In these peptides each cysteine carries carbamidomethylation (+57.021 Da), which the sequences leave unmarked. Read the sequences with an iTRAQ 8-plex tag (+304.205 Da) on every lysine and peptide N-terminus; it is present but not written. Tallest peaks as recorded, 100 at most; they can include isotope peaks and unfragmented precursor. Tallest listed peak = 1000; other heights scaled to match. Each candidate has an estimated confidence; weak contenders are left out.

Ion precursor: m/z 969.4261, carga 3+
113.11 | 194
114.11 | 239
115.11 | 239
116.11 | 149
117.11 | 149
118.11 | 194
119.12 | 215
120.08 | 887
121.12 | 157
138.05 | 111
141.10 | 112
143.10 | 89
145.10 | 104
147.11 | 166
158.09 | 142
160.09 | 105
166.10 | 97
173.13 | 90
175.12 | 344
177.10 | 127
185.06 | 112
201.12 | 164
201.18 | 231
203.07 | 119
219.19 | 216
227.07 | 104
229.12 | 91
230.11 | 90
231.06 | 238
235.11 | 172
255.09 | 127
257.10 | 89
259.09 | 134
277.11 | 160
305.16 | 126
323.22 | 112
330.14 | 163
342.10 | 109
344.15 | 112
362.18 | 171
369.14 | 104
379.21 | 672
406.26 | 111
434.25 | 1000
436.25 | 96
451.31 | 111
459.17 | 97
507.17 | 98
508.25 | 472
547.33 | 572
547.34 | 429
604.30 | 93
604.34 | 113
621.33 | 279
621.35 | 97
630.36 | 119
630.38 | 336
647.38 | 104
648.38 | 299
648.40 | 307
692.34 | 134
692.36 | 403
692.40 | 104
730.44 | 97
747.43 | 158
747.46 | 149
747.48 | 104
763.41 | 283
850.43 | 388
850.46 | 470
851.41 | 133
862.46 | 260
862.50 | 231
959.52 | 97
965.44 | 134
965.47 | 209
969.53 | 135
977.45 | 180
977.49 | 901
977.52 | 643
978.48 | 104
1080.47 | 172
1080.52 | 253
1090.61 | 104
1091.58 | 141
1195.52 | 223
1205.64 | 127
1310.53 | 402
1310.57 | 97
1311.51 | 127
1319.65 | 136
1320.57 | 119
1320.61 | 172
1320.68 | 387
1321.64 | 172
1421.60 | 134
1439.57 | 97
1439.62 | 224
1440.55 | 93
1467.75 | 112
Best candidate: ELTVDDIDDFEDDDDSAALEGFR
Assignment confidence: very strong, 99%
Mods: only the fixed ones; Calculated monoisotopic mass: 2905.2932 Da; Share of listed intensity explained: 48%; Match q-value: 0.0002; Measured neutral mass: 2905.256 Da; Residues whose order the peaks leave open: D9-F10, G21-F22
Interpreted peaks: b1+ 434.25; y3+ 379.21; b6+ 977.52; y4+ 508.25; b2+ 547.34; y6+ 692.36; y12+ 1310.53; y8+ 850.43; y1+ 175.12; b3-H2O+ 630.38; b3+ 648.38; y7+ 763.41; y5+ 621.33; y10+ 1080.52; tag reporter 114.11; tag reporter 115.11; y11+ 1195.52; tag reporter 119.12; y9+ 965.47; tag reporter 113.11; tag reporter 118.11; y3-NH3+ 362.18; internal-TV 201.12; tag reporter 121.12; tag reporter 116.11; tag reporter 117.11; b4+ 747.46; y1-NH3+ 158.09; y13-H2O+ 1421.60; b8+ 1205.64; y2-NH3+ 305.16; internal-DS 203.07; a1+ 406.26; b7+ 1090.61; internal-DDFE 507.17; internal-DDID 459.17; y13+ 1439.57; y5-NH3+ 604.30; internal-TV-CO 173.13

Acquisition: Biological source: Arachis hypogaea. Sample details: run type: fraction series; material: shell; extract: high-pH reversed-phase peptide fraction; itraq channels: mixed treatment conditions. enzyme=trypsin. What were the spectra measured on? TripleTOF 5600.